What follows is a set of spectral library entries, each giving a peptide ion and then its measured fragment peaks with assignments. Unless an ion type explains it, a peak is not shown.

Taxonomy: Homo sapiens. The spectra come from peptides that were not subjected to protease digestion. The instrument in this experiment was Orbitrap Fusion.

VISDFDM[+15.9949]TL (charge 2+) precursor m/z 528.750
86.096[100] (imm(L/I))
120.081[33] (imm(F))
132.102[33] (y1)
173.129[8] (internal IS-CO)
185.165[60] (a2)
201.123[4] (internal IS)
213.160[29] (b2)
215.139[5] (y2-H2O)
233.149[12] (y2)
263.070[6] (internal DM[+15.9949])
362.174[5] (y3-H2O)
465.162[6] (internal SDFD)
496.748[5] (parent-CH4SO++)
562.285[6] (b5)
677.313[5] (b6)
824.346[18] (b7)
826.326[46] (y7-H2O)
844.336[32] (y7)
897.401[8] (a8)
907.387[14] (b8-H2O)
925.396[22] (b8)
1056.488[27] (parent)
Probability: 0.99

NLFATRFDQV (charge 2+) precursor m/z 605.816
86.095[7] (imm(L/I))
88.039[1] (imm(D))
120.081[10] (imm(F))
191.118[1] (internal FA-CO)
200.140[33] (a2)
219.113[1] (internal FA)
228.135[15] (b2)
229.119[1] (y2-NH3)
246.145[2] (y2)
375.203[10] (b3)
446.240[2] (b4)
508.241[1] (y4)
520.253[2] (internal TRFD)
538.765[1] (b9-NH3++)
664.342[3] (y5)
703.389[3] (b6)
765.390[12] (y6)
819.405[1] (y7-NH3)
836.427[41] (y7)
850.459[3] (b7)
965.485[8] (b8)
983.495[96] (y8)
1093.549[21] (b9)
1210.624[100] (parent)
Probability: 0.99

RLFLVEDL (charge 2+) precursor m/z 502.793
84.044[4] (imm(E-H2O))
86.096[65] (imm(L/I))
102.055[8] (imm(E))
120.081[8] (imm(F))
132.102[30] (y1)
227.067[4] (internal ED-H2O)
229.119[8] (y2-H2O)
233.166[6] (internal LF-CO)
245.078[4] (internal ED)
247.130[25] (y2)
253.167[4] (b2-NH3)
261.160[3] (internal LF)
344.145[5] (internal VED)
358.162[7] (y3-H2O)
376.173[11] (y3)
389.269[5] (a3)
400.236[3] (b3-NH3)
417.263[8] (b3)
457.232[3] (y4-H2O)
494.284[3] (parent-NH3++)
530.348[36] (b4)
601.420[23] (a5)
629.417[71] (b5)
730.464[18] (a6)
758.459[78] (b6)
873.486[100] (b7)
Probability: 0.99

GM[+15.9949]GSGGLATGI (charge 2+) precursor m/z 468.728
86.096[100] (imm(L/I))
132.102[50] (y1)
141.066[8] (b2-CH4SO)
171.113[14] (y2-H2O)
189.124[64] (y2)
205.065[12] (b2)
290.172[35] (y3)
343.198[10] (y4-H2O)
349.119[5] (b4)
361.210[14] (y4)
399.163[5] (b6-CH4SO)
512.248[16] (b7-CH4SO)
558.236[20] (b7-H2O)
576.246[18] (b7)
583.286[12] (b8-CH4SO)
629.273[23] (b8-H2O)
647.284[35] (b8)
684.329[5] (b9-CH4SO)
714.378[6] (y9-H2O)
730.320[43] (b9-H2O)
748.330[39] (b9)
787.342[45] (b10-H2O)
805.353[31] (b10)
Probability: 0.99